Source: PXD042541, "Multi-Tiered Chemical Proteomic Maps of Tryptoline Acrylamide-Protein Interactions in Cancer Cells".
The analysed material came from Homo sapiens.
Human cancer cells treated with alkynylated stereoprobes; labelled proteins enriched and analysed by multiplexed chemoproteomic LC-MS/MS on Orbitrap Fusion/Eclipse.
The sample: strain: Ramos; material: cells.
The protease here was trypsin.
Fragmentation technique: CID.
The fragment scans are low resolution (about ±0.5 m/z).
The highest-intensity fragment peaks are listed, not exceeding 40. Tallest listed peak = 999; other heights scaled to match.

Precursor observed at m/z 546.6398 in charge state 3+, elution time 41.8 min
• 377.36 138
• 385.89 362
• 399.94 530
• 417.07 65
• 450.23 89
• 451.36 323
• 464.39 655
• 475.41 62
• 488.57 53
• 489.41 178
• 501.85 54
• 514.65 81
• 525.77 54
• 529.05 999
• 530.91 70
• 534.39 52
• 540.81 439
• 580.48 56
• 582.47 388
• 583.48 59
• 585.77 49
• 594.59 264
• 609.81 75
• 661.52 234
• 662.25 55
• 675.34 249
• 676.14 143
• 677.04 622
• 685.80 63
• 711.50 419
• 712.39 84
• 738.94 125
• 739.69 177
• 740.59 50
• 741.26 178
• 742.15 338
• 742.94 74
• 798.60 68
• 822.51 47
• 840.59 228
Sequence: [TMTpro]-GLWHEEMK[TMTpro], probability 0.99
Chemical formula: C62[13C]14H118N14[15N]4O19S | Monoisotopic mass: 1636.8892 Da | Mass error: +5.1 ppm | Share of listed intensity explained: 60% | Protein: Ribonucleoside-diphosphate reductase large subunit (RRM1, P23921) | Neutral mass: 1636.898 Da
Assignments:
- 451.36: y1
- 582.47: y2
- 711.50: y3
- 840.59: y4
- 489.41: y5++
- 475.41: b2
- 661.52: b3
- 798.60: b4
- 399.94: b4++
- 464.39: b5++
- 529.05: b6++
- 594.59: b7++
- 822.51: y4-H2O
- 540.81: p-H2O+++
- 583.48: y2 isotope
- 712.39: y3 isotope